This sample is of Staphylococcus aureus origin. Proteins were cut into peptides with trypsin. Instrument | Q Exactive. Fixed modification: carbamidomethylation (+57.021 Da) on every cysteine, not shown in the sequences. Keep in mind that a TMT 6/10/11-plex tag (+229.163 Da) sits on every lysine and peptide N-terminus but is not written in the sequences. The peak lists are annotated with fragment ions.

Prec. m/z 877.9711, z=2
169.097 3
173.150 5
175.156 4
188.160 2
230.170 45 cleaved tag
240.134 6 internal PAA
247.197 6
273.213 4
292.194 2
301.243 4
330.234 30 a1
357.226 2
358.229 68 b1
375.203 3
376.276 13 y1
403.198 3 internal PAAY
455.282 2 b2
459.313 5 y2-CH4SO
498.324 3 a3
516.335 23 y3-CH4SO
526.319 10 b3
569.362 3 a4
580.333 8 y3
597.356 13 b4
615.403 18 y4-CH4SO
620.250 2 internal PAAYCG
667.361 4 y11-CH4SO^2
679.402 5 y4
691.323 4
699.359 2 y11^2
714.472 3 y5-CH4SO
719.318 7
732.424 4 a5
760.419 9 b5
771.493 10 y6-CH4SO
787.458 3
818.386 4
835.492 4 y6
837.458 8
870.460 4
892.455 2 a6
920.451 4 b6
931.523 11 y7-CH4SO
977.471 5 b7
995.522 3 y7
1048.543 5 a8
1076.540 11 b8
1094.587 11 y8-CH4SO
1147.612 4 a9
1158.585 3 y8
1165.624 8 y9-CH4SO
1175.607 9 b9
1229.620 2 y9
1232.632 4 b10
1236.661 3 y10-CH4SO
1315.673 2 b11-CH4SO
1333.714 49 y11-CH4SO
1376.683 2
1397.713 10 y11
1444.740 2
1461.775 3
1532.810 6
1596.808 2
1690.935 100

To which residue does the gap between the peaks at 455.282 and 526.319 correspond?
The observed gap, 71.037, agrees with the residue mass of alanine (A), 71.037.

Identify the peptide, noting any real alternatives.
{"QPAAYCGVVGM[Oxidation]K": 0.99}

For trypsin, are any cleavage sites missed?
There are none.

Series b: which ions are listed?
b1, b2, b3, b4, b5, b6, b7, b8, b9 and b10.

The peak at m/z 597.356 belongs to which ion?
m/z 597.356 = b4; the first 4 residues (QPAA), charge 1+.

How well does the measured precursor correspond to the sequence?
The error is +0.9 ppm relative to the theoretical m/z of 877.9703.